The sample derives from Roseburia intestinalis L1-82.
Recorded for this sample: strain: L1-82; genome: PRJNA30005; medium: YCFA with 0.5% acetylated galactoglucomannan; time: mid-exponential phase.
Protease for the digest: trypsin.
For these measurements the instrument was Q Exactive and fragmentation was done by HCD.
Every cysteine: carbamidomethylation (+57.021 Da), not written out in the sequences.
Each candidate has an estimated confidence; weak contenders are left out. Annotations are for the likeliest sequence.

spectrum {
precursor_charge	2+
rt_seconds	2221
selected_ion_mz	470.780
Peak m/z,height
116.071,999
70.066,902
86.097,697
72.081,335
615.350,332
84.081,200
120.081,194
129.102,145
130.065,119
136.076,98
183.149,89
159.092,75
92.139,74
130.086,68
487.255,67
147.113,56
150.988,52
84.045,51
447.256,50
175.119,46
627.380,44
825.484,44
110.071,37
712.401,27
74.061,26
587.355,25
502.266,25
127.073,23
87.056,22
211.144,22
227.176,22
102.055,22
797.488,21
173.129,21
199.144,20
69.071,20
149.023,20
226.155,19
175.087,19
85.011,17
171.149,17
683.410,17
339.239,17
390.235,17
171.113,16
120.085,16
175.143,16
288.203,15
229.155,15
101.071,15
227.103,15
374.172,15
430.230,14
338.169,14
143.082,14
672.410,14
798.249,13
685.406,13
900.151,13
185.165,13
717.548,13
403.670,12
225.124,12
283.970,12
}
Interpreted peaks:
116.07,y1+ +P
229.16,y2+ +I
226.16,b2+ +KP
502.27,b4+ +EF
615.35,b5+ +I
712.40,b6+ +P
825.48,b7+ +I
211.14,y2-H2O+
338.17,b3-NH3+
587.36,a5+
797.49,a7+
227.10,int(PE)
374.17,int(PEF)
487.26,int(PEFI)
70.07,immonium P
84.05,immonium E-H2O
84.08,immonium K-NH3
86.10,immonium L/I
102.06,immonium E
120.08,immonium F
Suggested sequence: KPEFIPIP (secure)
Mods: none
Cleavages seen: 5 of 7
Species: Roseburia intestinalis
Stretches of unproven order: K1-P2, E3-F4